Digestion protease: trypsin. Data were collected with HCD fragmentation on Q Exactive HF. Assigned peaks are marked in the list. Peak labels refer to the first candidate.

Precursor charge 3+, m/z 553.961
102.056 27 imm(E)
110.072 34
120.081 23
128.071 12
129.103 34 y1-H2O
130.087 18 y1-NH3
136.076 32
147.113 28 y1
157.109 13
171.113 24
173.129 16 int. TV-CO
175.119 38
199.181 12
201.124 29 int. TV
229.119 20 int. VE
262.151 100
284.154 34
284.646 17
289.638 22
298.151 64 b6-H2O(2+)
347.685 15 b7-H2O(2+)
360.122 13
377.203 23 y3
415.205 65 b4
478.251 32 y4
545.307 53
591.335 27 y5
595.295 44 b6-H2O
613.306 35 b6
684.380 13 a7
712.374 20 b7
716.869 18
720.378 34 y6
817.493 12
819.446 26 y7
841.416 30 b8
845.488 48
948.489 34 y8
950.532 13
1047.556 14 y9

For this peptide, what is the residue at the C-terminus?
That is lysine (K).

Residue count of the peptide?
The peptide has 15 residues.

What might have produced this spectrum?
- SRGNPTVEVELTTEK, 99%

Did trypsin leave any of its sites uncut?
1 skipped, after R2.

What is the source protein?
Enolase 1 (ENO1, P00924, Saccharomyces cerevisiae), residues 14 to 28; the same sequence is also encoded elsewhere (other genes: 1).

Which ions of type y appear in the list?
y1, y3, y4, y5, y6, y7, y8 and y9.

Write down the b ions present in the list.
b4, b6, b7 and b8.